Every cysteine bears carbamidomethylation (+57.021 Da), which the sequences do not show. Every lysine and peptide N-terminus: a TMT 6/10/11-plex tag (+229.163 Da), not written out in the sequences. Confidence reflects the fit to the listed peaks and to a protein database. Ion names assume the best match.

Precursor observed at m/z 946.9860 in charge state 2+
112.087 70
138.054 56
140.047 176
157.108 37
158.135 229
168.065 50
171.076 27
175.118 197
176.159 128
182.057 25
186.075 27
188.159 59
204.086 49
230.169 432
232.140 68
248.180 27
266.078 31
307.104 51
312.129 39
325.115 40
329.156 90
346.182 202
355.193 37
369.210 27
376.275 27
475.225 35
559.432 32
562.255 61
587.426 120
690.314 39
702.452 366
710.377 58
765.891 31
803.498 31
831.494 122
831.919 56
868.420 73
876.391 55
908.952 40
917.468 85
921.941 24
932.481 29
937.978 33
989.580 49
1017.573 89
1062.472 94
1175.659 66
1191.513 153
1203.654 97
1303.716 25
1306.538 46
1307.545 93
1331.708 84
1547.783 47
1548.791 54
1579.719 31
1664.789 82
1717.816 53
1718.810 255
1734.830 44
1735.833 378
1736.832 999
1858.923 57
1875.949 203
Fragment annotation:
| m/z | ion |
|---|---|
| 230.169 | cleaved tag |
| 702.452 | b2 |
| 346.182 | y3 |
| 175.118 | y1 |
| 1191.513 | y9 |
| 831.494 | b3 |
| 587.426 | b1 |
| 1203.654 | b5 |
| 1062.472 | y8 |
| 329.156 | y3-NH3 |
| 1017.573 | b4 |
| 1331.708 | b6 |
| 112.087 | immonium R-NH3 |
| 232.140 | y2 |
| 1175.659 | a5 |
| 562.255 | y5 |
| 876.391 | y7 |
| 1548.791 | b8 isotope |
| 989.580 | a4 |
| 1547.783 | b8 |
| 1306.538 | y10 |
| 690.314 | y6 |
| 157.108 | y1-H2O |
| 475.225 | y4 |
| 937.978 | prec-H2O 2+ |
| 559.432 | a1 |
| 803.498 | a3 |
| 1303.716 | a6 |
Match: KDEWWQSENGR
Match probability: 0.99
Mods: only the fixed ones
Calculated monoisotopic mass: 1891.9583 Da
Precursor error: -0.4 ppm
Cleavages seen: 10 of 10
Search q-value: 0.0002
Protein: Laminin subunit beta-1 (NEMVEDRAFT_v1g187372, A7S9X8)
Position in protein: 94-104
Taxon: Nematostella vectensis
Order not shown by the fragments: none

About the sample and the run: The sample was sourced from Nematostella vectensis. Mesoglea decellularized with N-lauryl-sarcosinate and water washes; proteins solubilized in 1 M DTT at 90 °C, TCA precipitated, SP3 trypsin digestion, TMT10plex labelling pooled as TMT9plex, offline high pH RP fractionation, LC-MS/MS on Q Exactive. Conditions of this sample: material: decellularized mesoglea (extracellular matrix). The digest was prepared with trypsin. What were the spectra measured on? Q Exactive.